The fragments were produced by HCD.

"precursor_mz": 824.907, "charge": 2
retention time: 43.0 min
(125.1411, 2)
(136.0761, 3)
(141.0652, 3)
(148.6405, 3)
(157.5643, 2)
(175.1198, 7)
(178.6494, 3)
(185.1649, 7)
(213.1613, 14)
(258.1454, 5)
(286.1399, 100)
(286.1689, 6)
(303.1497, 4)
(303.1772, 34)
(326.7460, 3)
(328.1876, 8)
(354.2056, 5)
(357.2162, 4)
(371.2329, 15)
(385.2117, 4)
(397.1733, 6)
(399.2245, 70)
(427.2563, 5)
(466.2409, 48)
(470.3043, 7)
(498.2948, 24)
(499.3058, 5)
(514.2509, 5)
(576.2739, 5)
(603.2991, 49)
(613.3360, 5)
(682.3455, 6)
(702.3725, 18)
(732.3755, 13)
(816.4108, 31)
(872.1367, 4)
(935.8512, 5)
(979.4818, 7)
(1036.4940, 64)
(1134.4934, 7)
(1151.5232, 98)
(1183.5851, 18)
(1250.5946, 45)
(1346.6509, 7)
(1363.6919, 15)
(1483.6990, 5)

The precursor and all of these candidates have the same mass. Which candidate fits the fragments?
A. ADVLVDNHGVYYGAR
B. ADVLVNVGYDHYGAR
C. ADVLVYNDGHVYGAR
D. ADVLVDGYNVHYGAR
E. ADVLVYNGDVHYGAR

D = ADVLVDGYNVHYGAR.

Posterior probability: 0.99
Identified fragments: y1 (175.1198), y3 (303.1772), y4 (466.2409), y5 (603.2991), y6 (702.3725), y7 (816.4108), y8 (979.4818), y9 (1036.4940), y10 (1151.5232), y10²⁺ (576.2739), y11 (1250.5946), y12 (1363.6919), y12²⁺ (682.3455), b3 (286.1399), b4 (399.2245), b5 (498.2948), b11 (1183.5851), b12 (1346.6509), y10-NH3 (1134.4934), a3 (258.1454), a4 (371.2329), int VL-CO (185.1649), int VL (213.1613), int DVL (328.1876), int LVDG (385.2117), int DVLV (427.2563), imm(Y) (136.0761)